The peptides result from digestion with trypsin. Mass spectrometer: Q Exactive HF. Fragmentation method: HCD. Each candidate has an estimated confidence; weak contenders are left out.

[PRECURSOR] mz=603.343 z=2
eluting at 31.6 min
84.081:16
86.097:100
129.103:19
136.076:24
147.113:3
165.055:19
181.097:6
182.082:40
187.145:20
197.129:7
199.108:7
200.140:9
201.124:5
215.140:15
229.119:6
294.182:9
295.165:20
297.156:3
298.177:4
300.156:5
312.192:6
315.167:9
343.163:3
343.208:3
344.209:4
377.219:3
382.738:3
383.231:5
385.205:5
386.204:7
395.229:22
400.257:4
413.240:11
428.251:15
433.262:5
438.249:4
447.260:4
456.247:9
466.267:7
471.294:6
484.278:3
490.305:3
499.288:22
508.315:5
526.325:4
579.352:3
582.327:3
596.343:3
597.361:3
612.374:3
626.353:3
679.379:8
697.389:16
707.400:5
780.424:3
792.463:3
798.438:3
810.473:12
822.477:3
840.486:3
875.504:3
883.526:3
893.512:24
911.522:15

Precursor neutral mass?
The value is 1204.671 Da, the product of (m/z − 1.00728) and 2.

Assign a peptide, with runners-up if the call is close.
AKDIAPTLTLY (99%)

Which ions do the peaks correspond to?
84.081 imm K-NH3, 86.097 imm L/I, 136.076 imm Y, 181.097 int(PT-H2O), 182.082 y1, 187.145 int(TL-CO), 197.129 int(TL-H2O), 199.108 int(PT), 200.140 b2, 201.124 int(DI-CO), 215.140 int(TL), 229.119 int(DI), 294.182 int(PTL-H2O), 295.165 y2, 297.156 b3-H2O, 300.156 int(DIA), 312.192 int(PTL), 315.167 b3, 383.231 int(IAPT), 400.257 a4, 413.240 int(PTLT), 428.251 b4, 447.260 b9-H2O^2, 471.294 a5, 499.288 b5, 526.325 int(PTLTL), 596.343 b6, 679.379 b7-H2O, 697.389 b7, 707.400 y6, 792.463 b8-H2O, 810.473 b8, 883.526 a9, 893.512 b9-H2O, 911.522 b9